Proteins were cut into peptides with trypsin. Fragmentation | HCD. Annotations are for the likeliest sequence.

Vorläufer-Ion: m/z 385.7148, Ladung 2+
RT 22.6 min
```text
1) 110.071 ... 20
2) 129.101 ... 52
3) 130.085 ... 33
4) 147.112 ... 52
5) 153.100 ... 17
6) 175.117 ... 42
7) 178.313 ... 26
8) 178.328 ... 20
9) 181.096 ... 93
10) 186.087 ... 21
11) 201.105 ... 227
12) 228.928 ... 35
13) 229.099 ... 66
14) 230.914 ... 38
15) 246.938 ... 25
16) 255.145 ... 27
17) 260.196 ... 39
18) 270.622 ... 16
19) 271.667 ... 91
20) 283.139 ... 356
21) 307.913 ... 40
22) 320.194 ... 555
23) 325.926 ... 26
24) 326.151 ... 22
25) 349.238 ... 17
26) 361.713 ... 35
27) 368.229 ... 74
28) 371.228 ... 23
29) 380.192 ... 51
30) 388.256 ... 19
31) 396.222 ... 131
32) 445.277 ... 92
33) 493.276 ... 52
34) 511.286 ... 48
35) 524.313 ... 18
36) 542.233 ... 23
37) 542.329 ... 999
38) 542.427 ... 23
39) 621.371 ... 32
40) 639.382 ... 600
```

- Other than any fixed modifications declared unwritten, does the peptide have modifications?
  No, none.

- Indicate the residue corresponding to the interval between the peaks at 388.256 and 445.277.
  The step is 57.021; glycine (G) has residue mass 57.021 and matches it.

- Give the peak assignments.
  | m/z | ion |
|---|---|
| 147.112 | y1 |
| 260.196 | y2 |
| 388.256 | y3 |
| 445.277 | y4 |
| 542.329 | y5 |
| 271.667 | y5++ |
| 639.382 | y6 |
| 320.194 | y6++ |
| 229.099 | b2 |
| 326.151 | b3 |
| 129.101 | y1-H2O |
| 130.085 | y1-NH3 |
| 371.228 | y3-NH3 |
| 201.105 | a2 |
| 186.087 | internal-GQ |
| 283.139 | internal-PGQ |
| 380.192 | internal-PPGQ |
| 396.222 | internal-PGQI |
| 493.276 | internal-PPGQI |

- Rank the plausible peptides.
  MPPGQIK, 99%

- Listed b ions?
  b2 and b3.

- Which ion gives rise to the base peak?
  Ion y5 is the peak at m/z 542.329: the last 5 residues (PGQIK), charge 1+.